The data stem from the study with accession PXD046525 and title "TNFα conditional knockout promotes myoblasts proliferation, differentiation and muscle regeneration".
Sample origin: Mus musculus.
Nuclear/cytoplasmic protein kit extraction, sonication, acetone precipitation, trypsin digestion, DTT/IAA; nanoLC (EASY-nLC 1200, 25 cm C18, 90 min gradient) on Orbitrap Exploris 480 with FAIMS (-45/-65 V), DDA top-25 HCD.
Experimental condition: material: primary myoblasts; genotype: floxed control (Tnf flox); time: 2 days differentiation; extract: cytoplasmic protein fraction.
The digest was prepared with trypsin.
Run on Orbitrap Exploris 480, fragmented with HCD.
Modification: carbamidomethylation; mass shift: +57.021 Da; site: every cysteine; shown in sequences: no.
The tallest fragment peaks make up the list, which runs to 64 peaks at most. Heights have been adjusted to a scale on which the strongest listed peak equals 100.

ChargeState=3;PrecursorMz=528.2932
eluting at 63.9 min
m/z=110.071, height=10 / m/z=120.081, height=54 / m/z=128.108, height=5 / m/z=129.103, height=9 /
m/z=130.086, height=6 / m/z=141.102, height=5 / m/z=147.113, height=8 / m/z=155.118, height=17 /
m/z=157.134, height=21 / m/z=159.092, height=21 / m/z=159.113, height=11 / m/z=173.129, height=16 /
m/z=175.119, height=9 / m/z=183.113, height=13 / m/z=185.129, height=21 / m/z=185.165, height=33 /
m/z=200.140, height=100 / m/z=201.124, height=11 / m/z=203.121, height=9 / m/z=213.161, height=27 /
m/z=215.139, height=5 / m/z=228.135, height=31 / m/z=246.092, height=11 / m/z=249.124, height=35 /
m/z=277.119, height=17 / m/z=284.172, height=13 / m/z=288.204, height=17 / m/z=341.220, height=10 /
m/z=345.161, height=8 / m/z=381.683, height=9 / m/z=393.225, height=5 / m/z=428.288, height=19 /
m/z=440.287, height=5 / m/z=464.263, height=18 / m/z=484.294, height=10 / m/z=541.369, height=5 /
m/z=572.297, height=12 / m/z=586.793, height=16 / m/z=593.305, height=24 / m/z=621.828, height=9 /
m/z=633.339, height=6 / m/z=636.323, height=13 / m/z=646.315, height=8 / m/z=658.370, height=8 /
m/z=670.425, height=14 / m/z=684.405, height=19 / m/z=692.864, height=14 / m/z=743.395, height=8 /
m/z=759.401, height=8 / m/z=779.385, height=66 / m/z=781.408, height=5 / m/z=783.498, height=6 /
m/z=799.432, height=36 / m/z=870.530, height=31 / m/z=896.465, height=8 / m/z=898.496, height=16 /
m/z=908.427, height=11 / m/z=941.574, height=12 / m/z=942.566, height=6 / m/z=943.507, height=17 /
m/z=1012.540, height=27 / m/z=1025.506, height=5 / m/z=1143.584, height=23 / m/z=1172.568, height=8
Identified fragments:
- 110.071: imm H
- 129.103: y1-H2O
- 130.086: y1-NH3
- 147.113: y1
- 200.140: a2
- 228.135: b2
- 284.172: y2
- 341.220: b3
- 345.161: int. VMN
- 440.287: b4
- 572.297: y10^2+
- 621.828: y11^2+
- 684.405: y6
- 799.432: y7
- 898.496: y8
- 1012.540: y9
- 1143.584: y10
Proposed sequence: NIIVMNVDSLSIHK (confidence 99%)
Elemental formula: C69H119N19O21S | Monoisotopic mass: 1581.8549 Da | Precursor mass error: +1.8 ppm | Bonds covered: 9 of 13
Probably co-isolated: VTLVFEHIDQDLR [z=3] - y1 175.119, b2 201.124, y2 288.204, y5 646.315, y6 759.401, y7 896.465, y8 1025.506, y9 1172.568